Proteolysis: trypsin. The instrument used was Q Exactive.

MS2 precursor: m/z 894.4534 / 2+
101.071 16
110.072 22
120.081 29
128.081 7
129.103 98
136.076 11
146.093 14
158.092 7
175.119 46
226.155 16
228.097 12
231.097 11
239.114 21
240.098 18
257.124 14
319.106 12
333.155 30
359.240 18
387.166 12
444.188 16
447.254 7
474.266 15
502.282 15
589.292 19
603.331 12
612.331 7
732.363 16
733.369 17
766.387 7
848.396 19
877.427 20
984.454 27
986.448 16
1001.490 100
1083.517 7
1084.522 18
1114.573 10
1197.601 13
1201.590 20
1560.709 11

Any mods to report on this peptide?
Negative.

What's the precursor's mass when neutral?
The value is 1786.892 Da, the product of (m/z − 1.00728) and 2.

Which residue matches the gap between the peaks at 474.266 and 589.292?
The observed gap, 115.026, agrees with the residue mass of aspartate (D), 115.027.

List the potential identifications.
1. KVTEESIPSIDDDLAR [99%]

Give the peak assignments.
m/z 175.119: y1
m/z 359.240: y3
m/z 474.266: y4
m/z 589.292: y5
m/z 1001.490: y9
m/z 1114.573: y10
m/z 1201.590: y11
m/z 158.092: y1-17
m/z 984.454: y9-17

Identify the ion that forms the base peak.
The ion observed at m/z 1001.490 is y9. It represents the last 9 residues (PSIDDDLAR), charge 1+.

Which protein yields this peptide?
Uncharacterized protein (NCU01257, Q1K6R5), residues 203 to 218.

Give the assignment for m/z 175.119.
Peak m/z 175.119 -> y1: the last residue (R), charge 1+.

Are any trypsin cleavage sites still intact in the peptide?
1 (after K1).